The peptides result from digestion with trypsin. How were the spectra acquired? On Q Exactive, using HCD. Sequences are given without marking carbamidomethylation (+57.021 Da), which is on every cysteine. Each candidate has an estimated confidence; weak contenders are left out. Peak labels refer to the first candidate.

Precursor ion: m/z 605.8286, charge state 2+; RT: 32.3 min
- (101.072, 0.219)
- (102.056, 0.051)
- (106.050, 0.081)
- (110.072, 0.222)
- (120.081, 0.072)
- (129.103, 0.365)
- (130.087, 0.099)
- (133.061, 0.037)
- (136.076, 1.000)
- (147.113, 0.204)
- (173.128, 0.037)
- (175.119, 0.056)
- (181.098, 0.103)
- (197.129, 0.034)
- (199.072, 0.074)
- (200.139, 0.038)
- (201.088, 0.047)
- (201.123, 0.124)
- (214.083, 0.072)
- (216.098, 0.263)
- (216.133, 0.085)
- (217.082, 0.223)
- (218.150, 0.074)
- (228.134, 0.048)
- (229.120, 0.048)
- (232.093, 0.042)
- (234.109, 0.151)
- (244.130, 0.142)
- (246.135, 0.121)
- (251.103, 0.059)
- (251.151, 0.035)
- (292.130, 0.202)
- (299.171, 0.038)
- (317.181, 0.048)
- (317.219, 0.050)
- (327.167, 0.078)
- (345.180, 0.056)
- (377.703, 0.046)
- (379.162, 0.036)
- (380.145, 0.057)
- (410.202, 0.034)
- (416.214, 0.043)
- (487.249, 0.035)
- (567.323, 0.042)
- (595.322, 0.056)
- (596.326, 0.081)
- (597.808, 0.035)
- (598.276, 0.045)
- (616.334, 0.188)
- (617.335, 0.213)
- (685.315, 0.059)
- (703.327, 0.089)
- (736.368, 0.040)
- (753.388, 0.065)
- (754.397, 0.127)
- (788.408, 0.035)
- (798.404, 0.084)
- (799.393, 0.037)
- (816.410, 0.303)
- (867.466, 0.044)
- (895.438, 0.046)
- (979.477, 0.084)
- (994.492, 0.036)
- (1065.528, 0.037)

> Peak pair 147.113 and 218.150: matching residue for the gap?
It works out to 71.037, which fits alanine (A) (residue mass 71.037).

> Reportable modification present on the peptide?
No.

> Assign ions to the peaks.
129.103 [y1-H2O], 110.072 [imm(H)], 147.113 [y1], 616.334 [y6], 201.123 [y2-NH3], 130.087 [y1-NH3], 327.167 [b4-H2O], 218.150 [y2], 214.083 [b3-H2O], 753.388 [y7], 345.180 [b4], 595.322 [b6], 317.219 [y3], 317.181 [a4], 232.093 [b3], 567.323 [a6], 736.368 [y7-NH3], 200.139 [y2-H2O]

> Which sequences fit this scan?
GSSLLHPSDVAK
Chance of being right: 0.99